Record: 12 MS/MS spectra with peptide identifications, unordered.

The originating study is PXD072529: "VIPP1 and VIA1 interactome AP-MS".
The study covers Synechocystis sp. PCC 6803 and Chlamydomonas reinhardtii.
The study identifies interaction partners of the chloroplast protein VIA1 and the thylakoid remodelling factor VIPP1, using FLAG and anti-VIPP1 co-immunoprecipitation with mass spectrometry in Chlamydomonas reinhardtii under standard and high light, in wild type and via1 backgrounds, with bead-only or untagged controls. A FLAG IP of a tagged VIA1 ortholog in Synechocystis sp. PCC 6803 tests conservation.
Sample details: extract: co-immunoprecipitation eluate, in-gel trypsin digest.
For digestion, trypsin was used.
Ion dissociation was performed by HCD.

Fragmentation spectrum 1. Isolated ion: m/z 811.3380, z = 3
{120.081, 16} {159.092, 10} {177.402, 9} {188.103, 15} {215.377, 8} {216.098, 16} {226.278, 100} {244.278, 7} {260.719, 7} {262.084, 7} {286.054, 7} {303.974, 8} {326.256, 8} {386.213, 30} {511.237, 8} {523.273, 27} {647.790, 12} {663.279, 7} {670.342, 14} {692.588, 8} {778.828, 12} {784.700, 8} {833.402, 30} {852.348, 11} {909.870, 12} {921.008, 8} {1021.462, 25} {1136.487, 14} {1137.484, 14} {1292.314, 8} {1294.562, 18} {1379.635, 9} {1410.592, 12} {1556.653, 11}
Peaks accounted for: 120.081 F immonium; 188.103 a2; 216.098 b2; 262.084 internal NM(ox); 386.213 y4; 511.237 y9²⁺; 523.273 y5; 647.790 y12²⁺; 670.342 y6; 778.828 y14²⁺; 833.402 y7; 852.348 y15²⁺; 1021.462 y9; 1136.487 y10; 1137.484 y10 isotope; 1294.562 y12; 1556.653 y14
ID: NTNDGINM(ox)FDGTDGMYFHGGPR, probability 0.90

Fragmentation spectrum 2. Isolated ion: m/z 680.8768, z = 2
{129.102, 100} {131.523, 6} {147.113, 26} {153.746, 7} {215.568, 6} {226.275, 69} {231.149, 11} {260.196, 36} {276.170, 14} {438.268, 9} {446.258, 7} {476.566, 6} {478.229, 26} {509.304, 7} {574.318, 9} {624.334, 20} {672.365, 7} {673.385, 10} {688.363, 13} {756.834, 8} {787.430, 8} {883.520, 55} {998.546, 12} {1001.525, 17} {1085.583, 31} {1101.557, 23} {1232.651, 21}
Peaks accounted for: 129.102 y1-H2O; 147.113 y1; 260.196 y2; 276.170 b2; 438.268 internal PIVQ; 446.258 y4; 478.229 b4; 509.304 internal PIVQA; 574.318 y5; 624.334 internal PIVQAD; 672.365 precursor-NH3²⁺; 673.385 y6; 688.363 b6; 787.430 b7; 883.520 y8; 998.546 y9; 1085.583 y10; 1101.557 b10; 1232.651 y11
ID: KFSDPIVQADIK, probability 0.99

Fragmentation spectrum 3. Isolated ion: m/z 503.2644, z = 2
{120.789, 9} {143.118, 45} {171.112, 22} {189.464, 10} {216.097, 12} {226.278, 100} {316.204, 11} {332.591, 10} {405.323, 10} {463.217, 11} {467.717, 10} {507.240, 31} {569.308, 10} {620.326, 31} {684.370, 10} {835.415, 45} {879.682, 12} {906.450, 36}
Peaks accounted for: 143.118 a2; 171.112 b2; 216.097 internal SQ; 507.240 y5; 620.326 y6; 835.415 y8; 906.450 y9
ID: VASQLSASDK, probability 0.90

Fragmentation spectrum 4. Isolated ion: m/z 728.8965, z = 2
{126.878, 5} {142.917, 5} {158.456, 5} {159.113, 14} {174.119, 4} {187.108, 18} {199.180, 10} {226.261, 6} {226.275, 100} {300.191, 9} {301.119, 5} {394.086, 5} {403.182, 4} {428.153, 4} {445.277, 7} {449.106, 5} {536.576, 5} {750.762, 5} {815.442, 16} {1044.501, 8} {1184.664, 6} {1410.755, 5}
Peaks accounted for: 159.113 a2; 187.108 b2; 300.191 b3; 445.277 y4; 815.442 y8; 1044.501 y10
ID: SVLLDNPMAALNAK, probability 0.90

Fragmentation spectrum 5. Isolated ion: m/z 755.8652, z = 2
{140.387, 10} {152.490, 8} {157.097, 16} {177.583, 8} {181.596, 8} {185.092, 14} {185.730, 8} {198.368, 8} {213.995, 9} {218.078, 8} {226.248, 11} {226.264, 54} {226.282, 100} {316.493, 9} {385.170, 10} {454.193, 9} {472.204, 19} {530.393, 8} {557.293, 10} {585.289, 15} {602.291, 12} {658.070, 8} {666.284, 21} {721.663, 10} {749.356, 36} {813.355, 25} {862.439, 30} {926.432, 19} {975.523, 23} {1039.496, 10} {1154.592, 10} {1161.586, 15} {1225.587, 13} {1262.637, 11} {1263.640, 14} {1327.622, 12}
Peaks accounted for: 157.097 a2; 185.092 b2; 385.170 internal PTGE; 454.193 b5-H2O; 472.204 b5; 557.293 a6; 585.289 b6; 602.291 y6-CH4SO; 666.284 y6; 749.356 y7-CH4SO; 813.355 y7; 862.439 y8-CH4SO; 926.432 y8; 975.523 y9-CH4SO; 1161.586 y11-CH4SO; 1225.587 y11; 1262.637 y12-CH4SO; 1263.640 y12-CH4SO isotope
ID: SPTGEIIFGGETM(ox)R, probability 0.90

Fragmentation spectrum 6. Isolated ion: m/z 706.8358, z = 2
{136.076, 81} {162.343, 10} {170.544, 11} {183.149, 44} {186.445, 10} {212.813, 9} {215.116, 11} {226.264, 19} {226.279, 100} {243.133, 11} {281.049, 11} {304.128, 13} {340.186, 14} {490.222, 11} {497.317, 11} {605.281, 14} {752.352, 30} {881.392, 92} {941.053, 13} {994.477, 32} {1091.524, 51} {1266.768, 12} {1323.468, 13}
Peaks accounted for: 136.076 Y immonium; 243.133 internal IE; 304.128 b3-H2O; 340.186 internal PIE; 605.281 y5; 752.352 y6; 881.392 y7; 994.477 y8; 1091.524 y9
ID: ASYPIEFMNNAR, probability 0.90

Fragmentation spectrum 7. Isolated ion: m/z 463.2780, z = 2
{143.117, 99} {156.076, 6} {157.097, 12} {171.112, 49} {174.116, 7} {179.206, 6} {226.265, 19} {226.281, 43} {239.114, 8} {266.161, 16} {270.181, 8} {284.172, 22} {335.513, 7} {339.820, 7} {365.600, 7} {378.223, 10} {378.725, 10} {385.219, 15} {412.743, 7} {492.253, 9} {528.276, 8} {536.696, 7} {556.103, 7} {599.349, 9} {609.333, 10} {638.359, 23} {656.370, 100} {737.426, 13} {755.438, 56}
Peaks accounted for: 143.117 a2; 157.097 internal VG; 171.112 b2; 239.114 internal TH; 266.161 y2-H2O; 270.181 b3; 284.172 y2; 378.223 y7²⁺; 385.219 y3; 599.349 y5; 638.359 y6-H2O; 656.370 y6; 737.426 y7-H2O; 755.438 y7
ID: GLVGTLTHK, probability 0.99

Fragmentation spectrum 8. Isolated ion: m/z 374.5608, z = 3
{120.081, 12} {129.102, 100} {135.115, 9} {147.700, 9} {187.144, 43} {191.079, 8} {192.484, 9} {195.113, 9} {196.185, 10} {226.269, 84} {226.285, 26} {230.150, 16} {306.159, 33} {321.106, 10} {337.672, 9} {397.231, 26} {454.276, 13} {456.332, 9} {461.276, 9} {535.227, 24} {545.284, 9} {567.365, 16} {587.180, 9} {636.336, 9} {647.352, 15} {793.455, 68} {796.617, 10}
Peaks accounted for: 129.102 y1-H2O; 397.231 y7²⁺; 454.276 y4; 461.276 y8²⁺; 567.365 y5; 647.352 internal PELGHL; 793.455 y7
ID: VTKPELGHLK, probability 0.90

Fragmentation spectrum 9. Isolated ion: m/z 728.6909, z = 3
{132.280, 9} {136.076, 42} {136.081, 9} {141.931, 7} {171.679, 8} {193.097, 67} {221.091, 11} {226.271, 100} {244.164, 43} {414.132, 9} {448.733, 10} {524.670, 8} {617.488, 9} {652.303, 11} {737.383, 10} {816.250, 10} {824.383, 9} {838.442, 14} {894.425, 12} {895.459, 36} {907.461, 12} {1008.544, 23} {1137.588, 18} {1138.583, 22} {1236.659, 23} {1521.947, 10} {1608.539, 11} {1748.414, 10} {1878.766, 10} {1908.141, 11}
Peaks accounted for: 136.076 Y immonium; 193.097 a2; 221.091 b2; 244.164 y2; 737.383 y7; 838.442 y8; 895.459 y9; 1008.544 y10; 1137.588 y11; 1138.583 y11 isotope; 1236.659 y12
ID: GYQDEGQGLVELGTAHDAVPK, probability 0.90

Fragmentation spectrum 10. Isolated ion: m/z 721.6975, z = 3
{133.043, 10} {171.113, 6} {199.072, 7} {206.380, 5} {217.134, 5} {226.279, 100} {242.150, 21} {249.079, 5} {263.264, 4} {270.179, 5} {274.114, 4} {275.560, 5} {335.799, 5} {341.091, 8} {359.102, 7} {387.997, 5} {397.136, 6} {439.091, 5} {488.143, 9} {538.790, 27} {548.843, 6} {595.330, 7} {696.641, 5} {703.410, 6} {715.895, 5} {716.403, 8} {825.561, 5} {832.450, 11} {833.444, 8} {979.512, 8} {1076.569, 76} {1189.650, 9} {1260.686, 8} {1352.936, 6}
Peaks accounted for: 133.043 C(cam) immonium; 171.113 internal GI; 199.072 b2-H2O; 242.150 internal GIA; 270.179 internal VGI; 359.102 b3-H2O; 488.143 b4-H2O; 538.790 y9²⁺; 595.330 y10²⁺; 703.410 y6; 715.895 y13²⁺; 832.450 y7; 979.512 y8; 1076.569 y9; 1189.650 y10; 1260.686 y11
ID: ESC(cam)EQVGIALPFEEASLKR, probability 0.90

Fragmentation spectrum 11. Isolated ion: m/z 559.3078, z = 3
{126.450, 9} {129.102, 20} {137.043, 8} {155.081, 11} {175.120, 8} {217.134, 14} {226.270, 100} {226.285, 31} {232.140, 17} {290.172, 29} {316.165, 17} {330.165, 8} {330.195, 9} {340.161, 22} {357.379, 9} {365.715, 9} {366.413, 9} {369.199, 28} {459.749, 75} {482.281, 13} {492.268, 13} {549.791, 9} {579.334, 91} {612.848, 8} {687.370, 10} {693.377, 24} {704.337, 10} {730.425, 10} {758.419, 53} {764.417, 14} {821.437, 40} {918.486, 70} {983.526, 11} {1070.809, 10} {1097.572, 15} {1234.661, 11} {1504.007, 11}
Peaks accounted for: 129.102 b2²⁺; 155.081 internal PG; 175.120 y1; 232.140 y2; 290.172 y5²⁺; 316.165 internal PFA; 340.161 internal PGAN; 369.199 y3; 459.749 y9²⁺; 482.281 y4; 492.268 b10²⁺; 579.334 y5; 693.377 y6; 730.425 a7; 758.419 b7; 764.417 y7; 821.437 y8; 918.486 y9; 983.526 b10; 1097.572 b11
ID: KKGEPFAPGANPLHGR, probability 0.99

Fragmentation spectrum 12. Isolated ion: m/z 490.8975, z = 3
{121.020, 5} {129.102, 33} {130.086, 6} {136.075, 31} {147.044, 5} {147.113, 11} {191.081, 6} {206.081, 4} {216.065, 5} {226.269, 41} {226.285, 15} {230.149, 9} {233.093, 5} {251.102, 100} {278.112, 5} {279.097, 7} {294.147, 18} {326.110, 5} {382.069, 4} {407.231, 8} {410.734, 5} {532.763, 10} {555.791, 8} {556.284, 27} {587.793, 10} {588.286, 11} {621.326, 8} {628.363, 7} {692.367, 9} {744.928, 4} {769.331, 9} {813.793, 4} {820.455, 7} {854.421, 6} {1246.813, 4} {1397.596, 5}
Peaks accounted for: 129.102 y1-H2O; 130.086 y1-NH3; 136.075 Y immonium; 147.113 y1; 230.149 y2-CH4SO; 251.102 a2; 279.097 b2; 294.147 y2; 407.231 y3; 410.734 y7²⁺; 532.763 y9²⁺; 587.793 y10-H2O²⁺; 588.286 y10-NH3²⁺; 621.326 y5; 628.363 y6-CH4SO; 692.367 y6; 820.455 y7
ID: DYQDEKADVIM(ox)K, probability 0.99